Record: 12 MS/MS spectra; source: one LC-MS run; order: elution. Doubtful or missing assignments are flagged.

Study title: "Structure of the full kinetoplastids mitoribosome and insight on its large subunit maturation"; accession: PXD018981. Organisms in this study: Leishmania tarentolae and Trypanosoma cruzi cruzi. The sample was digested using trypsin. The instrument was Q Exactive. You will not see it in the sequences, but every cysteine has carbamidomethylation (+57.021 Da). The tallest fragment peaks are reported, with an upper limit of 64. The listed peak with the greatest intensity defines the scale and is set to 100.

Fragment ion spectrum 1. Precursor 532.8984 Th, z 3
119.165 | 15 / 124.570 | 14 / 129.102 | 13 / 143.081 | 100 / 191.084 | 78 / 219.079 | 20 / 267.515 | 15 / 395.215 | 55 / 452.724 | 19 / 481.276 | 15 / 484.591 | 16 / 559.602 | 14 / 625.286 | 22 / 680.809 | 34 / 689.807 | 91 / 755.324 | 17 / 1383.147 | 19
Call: SMEETDN[+0.9840]EREISR - 0.90
Elemental formula: C61H101N19O29S; Theoretical neutral mass: 1595.6733 Da; Share of listed intensity explained: 60%; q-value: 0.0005; Order not fixed by the main ion series: E4-D6, E8-R13
Peak identities: 689.807 (y11^2), 191.084 (a2), 395.215 (y6^2), 680.809 (y11-18^2), 625.286 (y10^2), 219.079 (b2), 452.724 (y7^2), 755.324 (y12^2)

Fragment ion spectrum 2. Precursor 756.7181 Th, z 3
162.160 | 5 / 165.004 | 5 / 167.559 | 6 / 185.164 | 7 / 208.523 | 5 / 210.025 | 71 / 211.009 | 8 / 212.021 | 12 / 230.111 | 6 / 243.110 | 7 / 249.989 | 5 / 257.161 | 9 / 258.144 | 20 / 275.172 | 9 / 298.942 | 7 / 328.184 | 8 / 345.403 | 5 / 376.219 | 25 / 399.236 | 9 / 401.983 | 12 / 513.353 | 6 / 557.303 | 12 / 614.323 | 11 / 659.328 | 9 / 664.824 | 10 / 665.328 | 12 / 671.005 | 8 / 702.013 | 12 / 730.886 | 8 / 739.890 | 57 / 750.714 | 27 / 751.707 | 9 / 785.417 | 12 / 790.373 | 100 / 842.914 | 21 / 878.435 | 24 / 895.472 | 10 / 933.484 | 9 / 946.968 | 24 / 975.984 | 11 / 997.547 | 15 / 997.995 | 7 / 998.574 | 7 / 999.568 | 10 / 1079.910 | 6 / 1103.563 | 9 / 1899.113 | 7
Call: RLEFEN[+0.9840]GPLRDQVEAHTQK - 0.90
Elemental formula: C97H154N30O33; Theoretical neutral mass: 2267.1295 Da; Share of listed intensity explained: 52%; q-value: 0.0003; Order not fixed by the main ion series: R1-E3, F4-N6, G7-D11, Q12-E14, Q18-K19
Peak identities: 790.373 (b6), 739.890 (y13^2), 750.714 (prec-18^3), 376.219 (y3), 878.435 (b15^2), 946.968 (b16^2), 842.914 (b14^2), 258.144 (y2-17), 665.328 (b11^2+i), 664.824 (b11^2), 275.172 (y2), 257.161 (y2-18), 399.236 (b3), 730.886 (y13-18^2), 230.111 (int TQ)

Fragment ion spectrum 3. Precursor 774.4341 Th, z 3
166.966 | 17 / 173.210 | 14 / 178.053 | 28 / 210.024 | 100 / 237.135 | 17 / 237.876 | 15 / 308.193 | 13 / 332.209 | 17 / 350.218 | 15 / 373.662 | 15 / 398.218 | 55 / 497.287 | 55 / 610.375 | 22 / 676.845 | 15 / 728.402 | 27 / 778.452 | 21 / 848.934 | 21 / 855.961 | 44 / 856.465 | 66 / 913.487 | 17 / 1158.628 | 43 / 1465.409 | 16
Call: LFHVIPGTPVTPMEKLKEQR via the M+1 peak - 0.90
Elemental formula: C106H174N28O28S; Theoretical neutral mass: 2319.2773 Da; Share of listed intensity explained: 50%; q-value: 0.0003; Order not fixed by the main ion series: L1-H3, P6-T8, P9-T11, P12-R20
Peak identities: 856.465 (y15^2+i), 398.218 (b3), 497.287 (b4), 855.961 (y15^2), 1158.628 (y9), 728.402 (y12^2), 610.375 (b5), 350.218 (int HVI)

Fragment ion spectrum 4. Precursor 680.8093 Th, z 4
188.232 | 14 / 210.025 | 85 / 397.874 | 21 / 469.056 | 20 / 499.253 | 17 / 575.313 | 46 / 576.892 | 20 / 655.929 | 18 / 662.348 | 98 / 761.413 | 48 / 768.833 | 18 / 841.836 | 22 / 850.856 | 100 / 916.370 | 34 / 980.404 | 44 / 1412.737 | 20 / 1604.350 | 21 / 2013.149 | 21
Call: TPFDERELHTN[+0.9840]DDEMQVSGETLR - 0.50
Peak identities: 850.856 (b14^2), 662.348 (y6), 761.413 (y7), 575.313 (y5), 980.404 (b16^2), 916.370 (b15^2)

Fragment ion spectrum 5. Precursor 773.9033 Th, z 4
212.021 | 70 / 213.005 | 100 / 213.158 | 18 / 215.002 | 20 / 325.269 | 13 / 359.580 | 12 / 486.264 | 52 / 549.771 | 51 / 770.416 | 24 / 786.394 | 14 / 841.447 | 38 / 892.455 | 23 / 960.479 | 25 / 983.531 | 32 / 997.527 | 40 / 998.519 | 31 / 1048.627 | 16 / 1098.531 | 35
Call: VLSPMQVQRDVGRSETPLPCAGNIPVDR via the M+1 peak - 0.60
Peak identities: 486.264 (y4), 549.771 (y10^2), 997.527 (b18^2), 841.447 (y8), 1098.531 (y10), 960.479 (y26^3), 770.416 (y7), 892.455 (b16^2), 213.158 (b2)

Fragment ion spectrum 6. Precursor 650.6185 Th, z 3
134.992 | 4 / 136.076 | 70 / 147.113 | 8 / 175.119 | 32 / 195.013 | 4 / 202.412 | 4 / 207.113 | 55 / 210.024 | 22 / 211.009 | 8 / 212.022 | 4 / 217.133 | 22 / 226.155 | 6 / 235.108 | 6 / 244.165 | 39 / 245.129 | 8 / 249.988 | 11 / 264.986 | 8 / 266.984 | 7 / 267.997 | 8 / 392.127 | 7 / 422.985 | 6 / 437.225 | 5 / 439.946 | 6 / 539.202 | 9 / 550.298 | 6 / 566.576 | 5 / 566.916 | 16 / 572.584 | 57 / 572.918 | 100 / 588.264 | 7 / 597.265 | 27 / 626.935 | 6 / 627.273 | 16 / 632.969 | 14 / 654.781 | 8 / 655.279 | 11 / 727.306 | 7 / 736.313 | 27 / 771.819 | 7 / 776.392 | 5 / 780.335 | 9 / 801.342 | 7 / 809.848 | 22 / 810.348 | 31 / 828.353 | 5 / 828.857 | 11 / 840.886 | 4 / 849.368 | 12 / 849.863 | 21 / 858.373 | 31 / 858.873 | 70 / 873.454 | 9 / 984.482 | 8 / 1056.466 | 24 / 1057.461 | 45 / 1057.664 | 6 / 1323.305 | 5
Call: unassigned

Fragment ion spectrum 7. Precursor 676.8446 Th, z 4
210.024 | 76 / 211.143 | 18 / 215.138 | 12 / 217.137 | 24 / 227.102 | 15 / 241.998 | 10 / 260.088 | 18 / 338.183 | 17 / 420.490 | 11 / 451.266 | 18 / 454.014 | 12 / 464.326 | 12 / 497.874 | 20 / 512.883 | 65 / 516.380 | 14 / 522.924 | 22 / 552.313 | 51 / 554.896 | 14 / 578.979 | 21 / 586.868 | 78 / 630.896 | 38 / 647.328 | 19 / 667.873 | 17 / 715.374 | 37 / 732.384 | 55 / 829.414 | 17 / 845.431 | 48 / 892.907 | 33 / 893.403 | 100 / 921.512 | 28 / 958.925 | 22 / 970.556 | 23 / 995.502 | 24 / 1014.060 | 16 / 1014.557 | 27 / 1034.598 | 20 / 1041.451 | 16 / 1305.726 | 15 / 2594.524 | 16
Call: GIPRPAITN[+0.9840]LHYEPEWNYTLYR - 0.80
Peak identities: 732.384 (b13^2), 552.313 (y4), 845.431 (b15^2), 715.374 (y5), 921.512 (b9), 1034.598 (b10), 451.266 (y3), 829.414 (y6), 338.183 (y2)

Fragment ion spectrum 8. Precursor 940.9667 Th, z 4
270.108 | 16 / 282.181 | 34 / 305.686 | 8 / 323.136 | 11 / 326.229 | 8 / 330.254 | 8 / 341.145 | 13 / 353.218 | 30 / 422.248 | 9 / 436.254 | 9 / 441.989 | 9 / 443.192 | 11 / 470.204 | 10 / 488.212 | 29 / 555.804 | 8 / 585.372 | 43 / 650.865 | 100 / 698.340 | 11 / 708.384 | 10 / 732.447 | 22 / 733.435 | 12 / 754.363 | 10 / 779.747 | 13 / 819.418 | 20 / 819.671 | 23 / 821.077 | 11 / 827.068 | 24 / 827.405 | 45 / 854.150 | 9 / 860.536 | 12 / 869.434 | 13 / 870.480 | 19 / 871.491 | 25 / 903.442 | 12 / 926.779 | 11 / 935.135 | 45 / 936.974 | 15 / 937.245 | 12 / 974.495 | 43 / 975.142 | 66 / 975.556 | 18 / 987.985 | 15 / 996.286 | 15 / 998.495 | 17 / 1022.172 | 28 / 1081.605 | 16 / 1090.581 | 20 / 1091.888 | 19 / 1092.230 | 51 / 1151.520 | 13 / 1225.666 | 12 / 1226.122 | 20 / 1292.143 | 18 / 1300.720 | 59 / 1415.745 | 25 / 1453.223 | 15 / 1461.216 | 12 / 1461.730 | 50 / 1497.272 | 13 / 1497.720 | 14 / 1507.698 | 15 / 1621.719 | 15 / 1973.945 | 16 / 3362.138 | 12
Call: FDGPAPIAAPQNMN[+0.9840]STKTNEFIDPIDDKFPLSIR - 0.45 or FDGPAPIAAPQNMNSTKTN[+0.9840]EFIDPIDDKFPLSIR - 0.35
The doubt is over which residue is modified.
Peak identities (first sequence): 650.865 (y11^2), 1300.720 (y11), 1092.230 (y29^3+i), 974.495 (y25^3), 585.372 (y5), 282.181 (int API), 353.218 (int APIA), 488.212 (b5), 1415.745 (y12), 732.447 (y6), 1090.581 (y9), 1226.122 (y21^2), 1091.888 (y29^3), 975.556 (y8), 270.108 (int DGP), 341.145 (int DGPA), 860.536 (y7), 1461.216 (y25^2), 698.340 (b7), 708.384 (y12^2), 470.204 (b5-18)

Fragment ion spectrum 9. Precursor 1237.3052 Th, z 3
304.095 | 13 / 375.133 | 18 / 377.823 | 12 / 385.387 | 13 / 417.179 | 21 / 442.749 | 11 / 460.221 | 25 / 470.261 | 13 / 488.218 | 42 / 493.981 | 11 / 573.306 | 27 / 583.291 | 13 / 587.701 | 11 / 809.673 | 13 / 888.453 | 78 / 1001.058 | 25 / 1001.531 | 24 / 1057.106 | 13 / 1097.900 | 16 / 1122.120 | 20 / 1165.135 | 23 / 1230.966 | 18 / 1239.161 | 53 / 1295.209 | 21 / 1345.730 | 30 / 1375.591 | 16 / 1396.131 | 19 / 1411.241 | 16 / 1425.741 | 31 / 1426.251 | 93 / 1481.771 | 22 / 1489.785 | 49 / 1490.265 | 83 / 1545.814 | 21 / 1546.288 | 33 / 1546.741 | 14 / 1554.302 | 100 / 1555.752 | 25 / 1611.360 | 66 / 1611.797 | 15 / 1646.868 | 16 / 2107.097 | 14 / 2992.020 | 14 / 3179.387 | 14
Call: LGMDAIEQCTLFSELRPGGLLYNKLPSSQNVTR via the M+2 peak - 0.90
Elemental formula: C161H263N45O51S2; Theoretical neutral mass: 3706.8811 Da; Share of listed intensity explained: 53%; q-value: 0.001; Order not fixed by the main ion series: L1-D4, L11-F12, S13-E14, L15-K24, P26-S28, Q29-R33
Peak identities: 1554.302 (y27^2), 1426.251 (y25^2+i), 888.453 (y8), 1489.785 (y26^2), 488.218 (b5), 1546.288 (b28^2), 1425.741 (y25^2), 1345.730 (y24^2), 460.221 (a5), 1001.531 (y9), 1165.135 (y21^2), 1295.209 (y23^2), 417.179 (b4), 1230.966 (prec-17^3), 375.133 (int GMDA), 304.095 (int GMD), 1057.106 (y19^2), 583.291 (b6-18)

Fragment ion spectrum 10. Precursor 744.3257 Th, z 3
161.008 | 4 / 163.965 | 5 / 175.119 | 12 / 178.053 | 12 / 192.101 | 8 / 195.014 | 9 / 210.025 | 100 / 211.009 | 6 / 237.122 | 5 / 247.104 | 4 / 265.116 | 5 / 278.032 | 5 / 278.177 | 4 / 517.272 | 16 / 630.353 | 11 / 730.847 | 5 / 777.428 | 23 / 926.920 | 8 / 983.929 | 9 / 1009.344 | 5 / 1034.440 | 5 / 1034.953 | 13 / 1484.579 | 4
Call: YTDFEDTDVCSVFLAAAER plus a sodium ion in place of a proton (+21.982 Da), site not determined - 0.40
Peak identities: 777.428 (y7), 517.272 (y5), 175.119 (y1), 630.353 (y6), 983.929 (y17^2), 1034.440 (y18^2), 1009.344 (b8), 730.847 (y13^2), 237.122 (a2), 265.116 (b2), 247.104 (b2-18)

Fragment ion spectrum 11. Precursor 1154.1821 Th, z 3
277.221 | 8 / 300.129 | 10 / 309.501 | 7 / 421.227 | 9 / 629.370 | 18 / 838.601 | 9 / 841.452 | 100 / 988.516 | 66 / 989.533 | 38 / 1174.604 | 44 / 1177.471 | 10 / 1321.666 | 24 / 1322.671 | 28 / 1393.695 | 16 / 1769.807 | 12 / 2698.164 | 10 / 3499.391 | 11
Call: AFTCKDYDELGNQFDCTAFWFPDNQIVR via the M+3 peak - 0.55
Peak identities: 841.452 (y7), 988.516 (y8), 1174.604 (y9), 1322.671 (y10+i), 1321.666 (y10), 629.370 (y5), 300.129 (int GNQ), 421.227 (y7^2)

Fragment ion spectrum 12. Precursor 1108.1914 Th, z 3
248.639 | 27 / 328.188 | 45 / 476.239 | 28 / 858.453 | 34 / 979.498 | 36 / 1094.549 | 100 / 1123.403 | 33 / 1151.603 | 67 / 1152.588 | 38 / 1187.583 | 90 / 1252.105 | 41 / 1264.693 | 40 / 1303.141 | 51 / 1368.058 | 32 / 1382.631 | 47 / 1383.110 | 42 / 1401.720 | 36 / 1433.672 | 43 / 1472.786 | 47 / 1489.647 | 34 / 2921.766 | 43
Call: VLDETCTEWTEELDQAHITEAITRSFNL via the M+1 peak - 0.90
Elemental formula: C143H221N37O52S; Theoretical neutral mass: 3320.5507 Da; Share of listed intensity explained: 57%; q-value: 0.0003; Order not fixed by the main ion series: V1-D3, E4-T5, C6-T7, T10-E11, E12-L13, D14-Q15, A16-H17, T19-L28
Peak identities: 1094.549 (y19^2), 1187.583 (y20^2), 1151.603 (y10), 1472.786 (y13), 1382.631 (y23^2), 328.188 (b3), 1252.105 (y21^2), 1264.693 (y11), 979.498 (y17^2), 858.453 (y15^2)